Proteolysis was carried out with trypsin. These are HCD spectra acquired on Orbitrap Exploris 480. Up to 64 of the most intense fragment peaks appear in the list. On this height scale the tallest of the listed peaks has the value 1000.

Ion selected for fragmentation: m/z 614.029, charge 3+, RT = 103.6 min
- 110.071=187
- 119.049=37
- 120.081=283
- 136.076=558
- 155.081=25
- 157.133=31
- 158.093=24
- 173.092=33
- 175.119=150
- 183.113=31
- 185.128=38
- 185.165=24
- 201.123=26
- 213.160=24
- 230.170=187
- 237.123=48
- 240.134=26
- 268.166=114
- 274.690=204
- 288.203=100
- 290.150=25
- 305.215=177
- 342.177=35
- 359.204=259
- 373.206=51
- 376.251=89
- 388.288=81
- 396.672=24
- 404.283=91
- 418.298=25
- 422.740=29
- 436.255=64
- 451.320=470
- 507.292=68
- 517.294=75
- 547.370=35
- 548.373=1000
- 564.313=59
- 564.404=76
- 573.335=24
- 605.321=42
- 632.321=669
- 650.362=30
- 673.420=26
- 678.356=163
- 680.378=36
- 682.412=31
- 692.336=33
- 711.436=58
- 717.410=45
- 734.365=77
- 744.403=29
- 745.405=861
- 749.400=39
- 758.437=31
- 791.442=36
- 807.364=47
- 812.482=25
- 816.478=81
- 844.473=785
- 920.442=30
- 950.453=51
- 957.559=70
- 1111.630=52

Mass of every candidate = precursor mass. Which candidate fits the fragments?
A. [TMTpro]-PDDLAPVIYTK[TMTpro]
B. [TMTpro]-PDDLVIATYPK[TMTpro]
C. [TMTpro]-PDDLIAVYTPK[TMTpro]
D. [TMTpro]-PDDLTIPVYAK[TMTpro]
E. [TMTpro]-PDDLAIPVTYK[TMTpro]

B
Match counts for b and y ions: 4 for A, 10 for B, 7 for C, 4 for D and 4 for E.

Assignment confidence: good
Competing matches: [TMTpro]-PDDIVIATYPK[TMTpro], speculative
Fragment ions (top candidate): y2 548.37, b4 745.41, b5 844.47, b3 632.32, Imm-Y 136.08, y1 451.32, y2++ 274.69, tag ion 305.22, a5 816.48, b2 517.29, b6 957.56, y3 711.44, b8-H2O 1111.63, a4 717.41, internal-IA 185.13, internal-AT 173.09, internal-IA-CO 157.13, y4 812.48, internal-AT-H2O 155.08, internal-LV 213.16, internal-LV-CO 185.17